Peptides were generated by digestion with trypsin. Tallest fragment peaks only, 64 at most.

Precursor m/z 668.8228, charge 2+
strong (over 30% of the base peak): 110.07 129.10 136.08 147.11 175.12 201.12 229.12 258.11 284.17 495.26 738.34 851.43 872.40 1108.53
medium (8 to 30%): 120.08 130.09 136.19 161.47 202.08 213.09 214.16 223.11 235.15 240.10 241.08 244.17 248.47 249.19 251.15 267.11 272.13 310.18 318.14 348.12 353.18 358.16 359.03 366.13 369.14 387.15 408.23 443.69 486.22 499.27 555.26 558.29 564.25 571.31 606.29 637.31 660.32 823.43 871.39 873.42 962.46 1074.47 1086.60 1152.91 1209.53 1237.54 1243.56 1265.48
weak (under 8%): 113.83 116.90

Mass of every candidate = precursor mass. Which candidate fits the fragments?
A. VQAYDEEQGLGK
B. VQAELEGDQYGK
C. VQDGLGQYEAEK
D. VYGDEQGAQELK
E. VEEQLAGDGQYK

Candidate E.

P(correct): 0.99
What each peak is:
738.34,y7
136.08,imm(Y)
229.12,b2
201.12,a2
851.43,y8
495.26,y4
129.10,y1-H2O
147.11,y1
1108.53,y10
258.11,internal EQ
240.10,internal EQ-H2O
310.18,y2
962.46,y9-NH3
358.16,b3
369.14,internal EEQ-H2O
486.22,b4
660.32,precursor-NH3²⁺
130.09,y1-NH3
387.15,internal EEQ